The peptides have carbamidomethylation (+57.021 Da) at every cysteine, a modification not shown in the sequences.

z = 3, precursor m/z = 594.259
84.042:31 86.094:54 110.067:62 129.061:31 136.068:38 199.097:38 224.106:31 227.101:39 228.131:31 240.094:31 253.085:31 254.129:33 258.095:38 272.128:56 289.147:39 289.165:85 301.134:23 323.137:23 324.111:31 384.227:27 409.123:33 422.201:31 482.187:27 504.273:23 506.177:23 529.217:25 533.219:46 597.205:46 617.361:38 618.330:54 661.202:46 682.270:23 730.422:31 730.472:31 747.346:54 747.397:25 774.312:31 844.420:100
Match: M(ox)M(ox)NHDLYPETIDNR [strong]
Modifications: oxidation on M1 and oxidation on M2
Cleavages seen: 5 of 13
Source protein: NADPH-dependent 7-cyano-7-deazaguanine reductase (queF, O31678)
Stretches of unproven order: M1-N3, H4-D5, L6-Y7, P8-E9, T10-D12, N13-R14
Peaks accounted for: 86.094: L/I immonium, 289.165: y2, 409.123: b3, 482.187: b4-CH4SO, 618.330: y5, 661.202: b5, 844.420: y7

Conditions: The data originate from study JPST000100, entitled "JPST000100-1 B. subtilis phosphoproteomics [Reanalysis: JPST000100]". The sample comes from Bacillus subtilis. Conditions of this sample: extract: phosphopeptide enrichment. Proteins were proteolysed with trypsin. Instrument of acquisition: TripleTOF 5600.